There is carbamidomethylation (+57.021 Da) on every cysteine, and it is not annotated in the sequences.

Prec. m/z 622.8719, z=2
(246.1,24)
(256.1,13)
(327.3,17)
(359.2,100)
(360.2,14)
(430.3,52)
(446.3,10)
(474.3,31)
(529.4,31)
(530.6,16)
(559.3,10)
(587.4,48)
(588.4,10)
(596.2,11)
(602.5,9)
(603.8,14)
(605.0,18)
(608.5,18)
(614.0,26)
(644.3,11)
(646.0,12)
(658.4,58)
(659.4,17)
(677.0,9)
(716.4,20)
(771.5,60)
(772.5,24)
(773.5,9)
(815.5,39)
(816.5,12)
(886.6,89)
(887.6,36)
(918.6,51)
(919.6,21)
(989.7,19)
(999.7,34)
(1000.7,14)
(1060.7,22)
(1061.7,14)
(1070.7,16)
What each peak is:
m/z 246.1: y2
m/z 256.1: b3
m/z 327.3: b4
m/z 359.2: y3
m/z 360.2: y3 iso1
m/z 430.3: y4
m/z 446.3: a5
m/z 474.3: b5
m/z 529.4: y5
m/z 587.4: b6
m/z 588.4: b6 iso1
m/z 614.0: precursor-H2O^2
m/z 658.4: y6
m/z 659.4: y6 iso1
m/z 716.4: b7
m/z 771.5: y7
m/z 772.5: y7 iso1
m/z 815.5: b8
m/z 816.5: b8 iso1
m/z 886.6: b9
m/z 887.6: b9 iso1
m/z 918.6: y8
m/z 919.6: y8 iso1
m/z 989.7: y9
m/z 999.7: b10
m/z 1000.7: b10 iso1
m/z 1060.7: y10
m/z 1061.7: y10 iso1
m/z 1070.7: b11
Ranked matches:
- ALAAFLEVAIAR - almost certain
Elemental formula: C58H97N15O15
Monoisotopic mass: 1243.7289 Da
Mass error: +0.3 ppm
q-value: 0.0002
Protein match: Uncharacterized protein (CHLRE_09g394350v5, A0A2K3DDA3)
Residues: 869-880
Measured neutral mass: 1243.729 Da
Order not shown by the fragments: A1-L2

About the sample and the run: The sample was sourced from Chlamydomonas reinhardtii. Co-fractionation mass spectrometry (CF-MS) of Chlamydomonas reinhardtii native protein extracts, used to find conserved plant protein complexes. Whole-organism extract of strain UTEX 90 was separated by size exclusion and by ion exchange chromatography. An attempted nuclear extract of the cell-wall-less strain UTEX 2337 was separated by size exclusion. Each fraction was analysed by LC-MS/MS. Proteins were subjected to digestion with trypsin. Expect fragment mass errors of up to 0.5 m/z.